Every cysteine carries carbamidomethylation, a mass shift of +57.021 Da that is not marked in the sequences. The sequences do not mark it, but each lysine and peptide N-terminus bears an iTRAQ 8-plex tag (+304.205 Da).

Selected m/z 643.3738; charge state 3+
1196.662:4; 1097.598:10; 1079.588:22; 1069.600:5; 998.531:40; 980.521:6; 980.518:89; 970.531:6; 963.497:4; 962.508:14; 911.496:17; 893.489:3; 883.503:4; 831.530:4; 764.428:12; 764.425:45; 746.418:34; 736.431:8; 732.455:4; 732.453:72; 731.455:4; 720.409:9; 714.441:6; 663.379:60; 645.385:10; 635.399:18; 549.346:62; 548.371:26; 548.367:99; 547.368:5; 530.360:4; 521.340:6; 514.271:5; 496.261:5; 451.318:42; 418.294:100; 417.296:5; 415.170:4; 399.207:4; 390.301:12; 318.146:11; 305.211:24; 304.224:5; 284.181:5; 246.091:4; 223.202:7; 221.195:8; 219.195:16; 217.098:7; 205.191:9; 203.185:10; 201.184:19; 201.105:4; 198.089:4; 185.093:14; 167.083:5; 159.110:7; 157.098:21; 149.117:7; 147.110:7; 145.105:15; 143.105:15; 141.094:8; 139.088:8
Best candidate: IMNTFSVVPSPK
Assignment confidence: 0.99
Modifications: only the fixed ones | Bond coverage: 10 of 11 | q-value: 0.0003 | Precursor neutral mass: 1927.100 Da | Stretches of unproven order: M2-N3
Fragment annotation: y1 +K at 451.32, y2 +P at 548.37, y3 +S at 635.40, y4 +P at 732.46, y5 +V at 831.53, b1 +I at 418.29, b3 +MN at 663.38, b4 +T at 764.43, b5 +F at 911.50, b6 +S at 998.53, b7 +V at 1097.60, b8 +V at 1196.66, y2-H2O at 530.36, y4-H2O at 714.44, b4-H2O at 746.42, b5-H2O at 893.49, b6-H2O at 980.52, b7-H2O at 1079.59, a1 at 390.30, a2 at 521.34, a4 at 736.43, a5 at 883.50, a6 at 970.53, a7 at 1069.60, int(PS-CO) at 157.10, int(PS-H2O) at 167.08, int(PS) at 185.09, int(MN) at 246.09, tag ion at 305.21

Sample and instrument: Sample organism: Felis catus. Recorded for this sample: time: 7 days post-infection. Enzyme: trypsin. The spectra were recorded on TripleTOF 5600.